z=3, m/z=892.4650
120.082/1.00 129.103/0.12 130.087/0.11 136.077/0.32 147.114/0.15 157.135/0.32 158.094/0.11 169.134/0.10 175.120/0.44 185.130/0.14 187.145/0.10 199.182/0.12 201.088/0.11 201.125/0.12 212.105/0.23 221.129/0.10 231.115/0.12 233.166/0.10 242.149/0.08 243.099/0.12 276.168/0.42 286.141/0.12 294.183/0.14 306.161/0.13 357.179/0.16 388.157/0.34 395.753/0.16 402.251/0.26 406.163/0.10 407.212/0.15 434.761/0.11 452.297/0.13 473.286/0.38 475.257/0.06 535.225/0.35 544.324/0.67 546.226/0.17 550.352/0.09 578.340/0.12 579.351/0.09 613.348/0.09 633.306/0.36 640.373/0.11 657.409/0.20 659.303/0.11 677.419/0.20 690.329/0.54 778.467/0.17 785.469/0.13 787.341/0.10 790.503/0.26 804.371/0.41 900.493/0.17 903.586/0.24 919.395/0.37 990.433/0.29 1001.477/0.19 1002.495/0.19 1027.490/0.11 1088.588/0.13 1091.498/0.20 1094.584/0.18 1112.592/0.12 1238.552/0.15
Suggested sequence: AIGDLGLLEETLVIFTADNGPETMR [almost certain]
Modified residues: none | Molecular formula: C117H191N29O40S | Cleavages seen: 14 of 24 | Source protein: Arylsulfatase A (ARSA, P15289) | Precursor neutral mass: 2674.373 Da
Marked peaks:
ion	m/z
imm(F)	120.082
a2	157.135
y1-NH3	158.094
y1	175.120
b2	185.130
b3	242.149
int(IGD)	286.141
y2	306.161
b4	357.179
y3	407.212
y5	633.306
b7	640.373
y6	690.329
y7-NH3	787.341
y7	804.371
y8	919.395
y9	990.433
b11-H2O	1094.584
b11	1112.592
y11	1238.552

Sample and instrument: Organism(s): Homo sapiens. These are HCD spectra.